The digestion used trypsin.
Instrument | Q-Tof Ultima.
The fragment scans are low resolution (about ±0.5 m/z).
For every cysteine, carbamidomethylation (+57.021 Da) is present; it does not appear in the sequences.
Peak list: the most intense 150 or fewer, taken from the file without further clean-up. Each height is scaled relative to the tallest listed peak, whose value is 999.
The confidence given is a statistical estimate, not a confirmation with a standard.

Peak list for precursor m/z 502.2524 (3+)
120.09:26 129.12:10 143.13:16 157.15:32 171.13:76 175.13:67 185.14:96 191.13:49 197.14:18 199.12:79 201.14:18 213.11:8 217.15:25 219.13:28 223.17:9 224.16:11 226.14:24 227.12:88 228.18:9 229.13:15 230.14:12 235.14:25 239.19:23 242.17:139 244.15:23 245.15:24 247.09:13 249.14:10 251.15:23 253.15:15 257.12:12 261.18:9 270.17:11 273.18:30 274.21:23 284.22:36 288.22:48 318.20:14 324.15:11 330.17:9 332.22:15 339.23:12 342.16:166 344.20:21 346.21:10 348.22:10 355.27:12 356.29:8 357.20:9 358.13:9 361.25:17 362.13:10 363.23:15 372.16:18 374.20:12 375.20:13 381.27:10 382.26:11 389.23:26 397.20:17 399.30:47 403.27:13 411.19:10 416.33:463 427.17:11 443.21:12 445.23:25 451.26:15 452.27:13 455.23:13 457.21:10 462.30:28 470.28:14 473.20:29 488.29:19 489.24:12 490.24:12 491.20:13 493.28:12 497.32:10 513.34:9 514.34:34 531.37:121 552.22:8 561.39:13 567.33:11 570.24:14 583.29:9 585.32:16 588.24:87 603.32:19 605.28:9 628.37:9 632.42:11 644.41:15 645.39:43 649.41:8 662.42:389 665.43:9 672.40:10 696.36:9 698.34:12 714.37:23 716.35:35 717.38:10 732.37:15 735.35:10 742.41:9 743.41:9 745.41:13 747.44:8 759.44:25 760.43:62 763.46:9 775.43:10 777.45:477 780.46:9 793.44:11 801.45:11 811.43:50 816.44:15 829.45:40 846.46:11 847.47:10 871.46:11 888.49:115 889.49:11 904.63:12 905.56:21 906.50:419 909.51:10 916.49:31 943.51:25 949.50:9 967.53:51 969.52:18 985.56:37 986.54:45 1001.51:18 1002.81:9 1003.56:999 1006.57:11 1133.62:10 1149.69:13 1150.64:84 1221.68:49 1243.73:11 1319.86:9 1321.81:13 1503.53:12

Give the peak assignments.
1003.56 is y(8), 777.45 is y(6), 416.33 is y(3), 906.50 is y(7), 662.42 is y(5), 531.37 is y(4), 888.49 is y(7)-18, 185.14 is b(2), 1150.64 is y(9), 175.13 is y(1), 760.43 is y(6)-17, 1221.68 is y(10), 288.22 is y(2), 399.30 is y(3)-17, 986.54 is y(8)-17, 645.39 is y(5)-17, 985.56 is y(8)-18, 284.22 is b(3), 514.34 is y(4)-17, 389.23 is y(6)^2, 120.09 is immonium F, 759.44 is y(6)-18, 889.49 is y(7)-18 iso1

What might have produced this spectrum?
IAVAFPEDMDKLR (prob. 0.99)

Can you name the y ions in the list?
y1, y2, y3, y4, y5, y6, y7, y8, y9 and y10.

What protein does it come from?
Alpha-1,4 glucan phosphorylase (PYGL, A0A671WE08), residues 413 to 425.

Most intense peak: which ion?
That's y(8) at m/z 1003.56, in other words the last 8 residues (PEDMDKLR), charge 1+.

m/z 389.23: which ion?
m/z 389.23 corresponds to y(6)^2, i.e. the last 6 residues (DMDKLR), charge 2+.